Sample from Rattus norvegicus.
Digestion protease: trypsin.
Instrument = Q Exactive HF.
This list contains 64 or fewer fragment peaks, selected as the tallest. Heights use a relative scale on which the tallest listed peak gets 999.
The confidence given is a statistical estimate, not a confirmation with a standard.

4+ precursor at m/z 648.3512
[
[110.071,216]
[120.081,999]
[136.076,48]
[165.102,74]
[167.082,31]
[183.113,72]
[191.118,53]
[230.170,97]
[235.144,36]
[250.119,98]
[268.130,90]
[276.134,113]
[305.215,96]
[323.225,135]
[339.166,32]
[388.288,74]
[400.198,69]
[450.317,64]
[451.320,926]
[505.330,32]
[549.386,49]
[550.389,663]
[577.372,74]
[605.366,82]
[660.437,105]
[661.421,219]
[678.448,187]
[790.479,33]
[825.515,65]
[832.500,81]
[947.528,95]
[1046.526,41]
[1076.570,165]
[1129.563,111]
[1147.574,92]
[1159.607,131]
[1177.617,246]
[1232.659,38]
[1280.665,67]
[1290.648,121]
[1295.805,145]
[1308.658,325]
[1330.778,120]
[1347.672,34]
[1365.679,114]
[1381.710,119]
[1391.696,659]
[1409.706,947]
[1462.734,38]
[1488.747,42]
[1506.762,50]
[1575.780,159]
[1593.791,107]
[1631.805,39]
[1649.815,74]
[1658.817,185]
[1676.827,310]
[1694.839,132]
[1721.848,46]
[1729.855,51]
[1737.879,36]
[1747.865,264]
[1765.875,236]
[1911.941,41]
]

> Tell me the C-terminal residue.
That is lysine (K).

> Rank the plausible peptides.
{"YVHK[+304.2071]DETMTPSTAFQVK[+304.2071]": "99%"}

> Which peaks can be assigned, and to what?
110.071 immonium H; 120.081 immonium F; 136.076 immonium Y; 235.144 a2; 276.134 internal-FQ; 305.215 whole tag; 400.198 b3; 451.320 y1; 550.389 y2; 660.437 y3-H2O; 661.421 y3-NH3; 678.448 y3; 825.515 y4; 832.500 b4; 947.528 b5; 1076.570 b6; 1159.607 b7-H2O; 1177.617 b7; 1280.665 a8; 1290.648 b8-H2O; 1308.658 b8; 1381.710 a9; 1391.696 b9-H2O; 1409.706 b9; 1488.747 b10-H2O; 1506.762 b10; 1575.780 b11-H2O; 1593.791 b11; 1676.827 b12-H2O; 1694.839 b12; 1737.879 a13; 1747.865 b13-H2O; 1765.875 b13

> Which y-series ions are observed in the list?
y1, y2, y3 and y4.